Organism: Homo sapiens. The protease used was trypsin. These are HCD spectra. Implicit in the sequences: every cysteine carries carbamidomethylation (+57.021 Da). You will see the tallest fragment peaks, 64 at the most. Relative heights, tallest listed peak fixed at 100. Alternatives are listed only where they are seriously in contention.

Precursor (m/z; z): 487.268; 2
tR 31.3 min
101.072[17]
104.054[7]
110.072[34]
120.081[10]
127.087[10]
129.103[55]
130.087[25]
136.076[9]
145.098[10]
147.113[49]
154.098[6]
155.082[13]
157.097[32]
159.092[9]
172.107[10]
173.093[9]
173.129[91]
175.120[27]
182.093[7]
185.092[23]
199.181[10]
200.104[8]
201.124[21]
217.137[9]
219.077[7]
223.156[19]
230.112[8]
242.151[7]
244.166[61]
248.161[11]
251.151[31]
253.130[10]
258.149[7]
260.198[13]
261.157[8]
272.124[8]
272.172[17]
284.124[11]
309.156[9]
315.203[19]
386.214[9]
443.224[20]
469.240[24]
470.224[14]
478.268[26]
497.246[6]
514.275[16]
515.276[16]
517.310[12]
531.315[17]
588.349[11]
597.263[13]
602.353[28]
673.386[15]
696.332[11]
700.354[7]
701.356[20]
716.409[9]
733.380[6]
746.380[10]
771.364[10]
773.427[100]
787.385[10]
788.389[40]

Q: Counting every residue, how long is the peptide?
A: The peptide has 10 residues.

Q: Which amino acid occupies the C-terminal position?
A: Lysine, K.

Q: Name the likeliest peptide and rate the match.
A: QATAAGDVIK 0.99

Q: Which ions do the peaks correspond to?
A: y1-H2O at 129.103, y1 at 147.113, y6 at 602.353, p-H2O^2 at 478.268, y1-NH3 at 130.087, b5 at 443.224, y5 at 531.315, a1 at 101.072, y7 at 673.386, y2 at 260.198, b7-H2O at 597.263, b8-H2O at 696.332, b3-NH3 at 284.124, a2 at 172.107, b2 at 200.104, int GDV at 272.124, b2-H2O at 182.093

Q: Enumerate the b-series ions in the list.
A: b2 and b5.

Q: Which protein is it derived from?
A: Cytochrome b-c1 complex subunit 2, mitochondrial (UQCRC2, P22695), residues 343 to 352.

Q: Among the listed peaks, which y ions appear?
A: y1, y2, y5, y6 and y7.

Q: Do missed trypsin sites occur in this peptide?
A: Zero missed sites.